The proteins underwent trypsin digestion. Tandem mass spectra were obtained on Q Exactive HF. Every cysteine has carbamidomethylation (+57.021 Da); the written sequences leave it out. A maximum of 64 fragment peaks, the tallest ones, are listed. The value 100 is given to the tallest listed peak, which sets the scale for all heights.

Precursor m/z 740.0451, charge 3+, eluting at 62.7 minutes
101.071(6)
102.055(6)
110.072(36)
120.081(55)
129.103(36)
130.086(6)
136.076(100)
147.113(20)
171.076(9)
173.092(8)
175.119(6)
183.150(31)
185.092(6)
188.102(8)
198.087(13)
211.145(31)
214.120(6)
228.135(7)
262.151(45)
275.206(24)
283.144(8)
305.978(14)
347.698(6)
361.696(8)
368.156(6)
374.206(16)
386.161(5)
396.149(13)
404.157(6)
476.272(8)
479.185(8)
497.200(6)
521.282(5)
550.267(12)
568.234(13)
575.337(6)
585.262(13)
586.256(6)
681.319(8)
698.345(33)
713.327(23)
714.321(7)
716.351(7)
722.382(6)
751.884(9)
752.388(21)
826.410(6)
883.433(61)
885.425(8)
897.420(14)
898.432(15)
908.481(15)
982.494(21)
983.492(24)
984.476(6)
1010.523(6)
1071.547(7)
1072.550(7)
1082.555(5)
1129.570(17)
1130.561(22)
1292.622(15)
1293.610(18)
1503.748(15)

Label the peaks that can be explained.
147.113: y1 +K
275.206: y2 +K
550.267: y4 +CD
713.327: y5 +Y
826.410: y6 +L
883.433: y7 +G
982.494: y8 +V
1129.570: y9 +F
1292.622: y10 +Y
751.884: y12++ +PL
716.351: b8
129.103: y1-H2O
130.086: y1-NH3
198.087: b2-H2O
585.262: b7-H2O
698.345: b8-H2O
908.481: b10-H2O
1071.547: b11-H2O
101.071: a1
188.102: a2
173.092: internal-TA
183.150: internal-LP-CO
211.145: internal-LP
374.206: internal-PLY
404.157: internal-CDK
120.081: imm(F)
136.076: imm(Y)
983.492: y8 isotope
1072.550: b11-H2O isotope

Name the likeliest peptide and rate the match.
QSGGTTALPLYFVGLYCDKK (confidence 99%)

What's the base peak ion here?
The ion imm(Y) accounts for m/z 136.076: the immonium ion of tyrosine.

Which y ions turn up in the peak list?
y1, y2, y4, y5, y6, y7, y8, y9, y10 and y12.

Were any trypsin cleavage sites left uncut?
1: after K19.